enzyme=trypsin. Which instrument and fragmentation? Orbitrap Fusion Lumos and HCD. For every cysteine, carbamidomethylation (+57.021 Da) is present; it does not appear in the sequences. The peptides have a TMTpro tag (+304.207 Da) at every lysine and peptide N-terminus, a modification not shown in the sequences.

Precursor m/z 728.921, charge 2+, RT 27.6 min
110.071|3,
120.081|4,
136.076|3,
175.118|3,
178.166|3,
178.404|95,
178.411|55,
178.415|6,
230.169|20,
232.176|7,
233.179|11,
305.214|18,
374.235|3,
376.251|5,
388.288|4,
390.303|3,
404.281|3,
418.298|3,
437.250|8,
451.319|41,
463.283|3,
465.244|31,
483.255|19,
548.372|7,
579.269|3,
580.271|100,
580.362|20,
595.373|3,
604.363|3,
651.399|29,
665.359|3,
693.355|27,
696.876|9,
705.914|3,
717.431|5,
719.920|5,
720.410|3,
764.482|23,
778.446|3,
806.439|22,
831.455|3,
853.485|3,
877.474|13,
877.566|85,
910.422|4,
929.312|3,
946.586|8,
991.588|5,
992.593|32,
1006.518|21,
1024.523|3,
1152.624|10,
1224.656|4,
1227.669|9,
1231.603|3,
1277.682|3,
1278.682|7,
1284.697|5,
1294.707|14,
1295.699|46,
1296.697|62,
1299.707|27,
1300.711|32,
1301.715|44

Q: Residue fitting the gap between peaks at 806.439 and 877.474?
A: The gap amounts to 71.035; the matching residue is alanine (A) at residue mass 71.037.

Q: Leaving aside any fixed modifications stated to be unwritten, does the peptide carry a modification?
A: Yes, report deamidation on N2.

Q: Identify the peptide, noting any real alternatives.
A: {"CN[Deamidated]LLAEK": "99%"}

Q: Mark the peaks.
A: 580.27: b2, 877.57: y5, 451.32: y1, 992.59: y6, 465.24: b1, 651.40: y3, 693.36: b3, 764.48: y4, 806.44: b4, 1006.52: b6, 580.36: y2, 305.21: cleaved tag, 877.47: b5, 437.25: a1, 719.92: precursor-H2O++, 778.45: a4, 374.24: y4-NH3++, 720.41: precursor-NH3++, 665.36: a3

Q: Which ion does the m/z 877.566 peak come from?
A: m/z 877.566 represents y5, namely the last 5 residues (LLAEK), charge 1+.

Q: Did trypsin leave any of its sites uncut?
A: Zero missed sites.

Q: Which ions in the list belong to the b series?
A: b1, b2, b3, b4, b5 and b6.